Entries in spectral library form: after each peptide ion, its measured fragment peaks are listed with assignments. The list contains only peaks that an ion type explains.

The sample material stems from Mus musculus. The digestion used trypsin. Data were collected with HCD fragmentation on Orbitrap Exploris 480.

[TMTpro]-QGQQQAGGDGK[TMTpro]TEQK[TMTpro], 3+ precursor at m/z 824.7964
257.13	7	int. QQ
305.22	50	whole tag
405.28	9	a1
433.27	70	b1
451.32	49	y1
490.30	13	b2
490.33	7	int. GK[TMTpro]
562.35	6	y2-17
579.38	27	y2
590.36	10	a3
618.36	50	b3
649.90	100	y6(2+)
707.42	8	y7(2+)
708.42	26	y3
746.42	52	b4
764.44	18	y9(2+)
764.94	20	y9(2+)+i
799.96	11	y10(2+)
809.47	20	y4
819.13	13	parent-17(3+)
846.48	14	a5
874.48	45	b5
917.52	11	a6
945.51	37	b6
1002.53	19	b7
1011.54	10	b14(2+)
1020.55	10	y14(2+)
1021.06	20	y14(2+)+i
1059.56	15	b8
1157.55	9	b9-17
1174.58	87	b9
1231.61	6	b10
1298.80	18	y6
1299.80	23	y6+i
1413.83	16	y7
1527.88	10	y9
Certainty: 0.99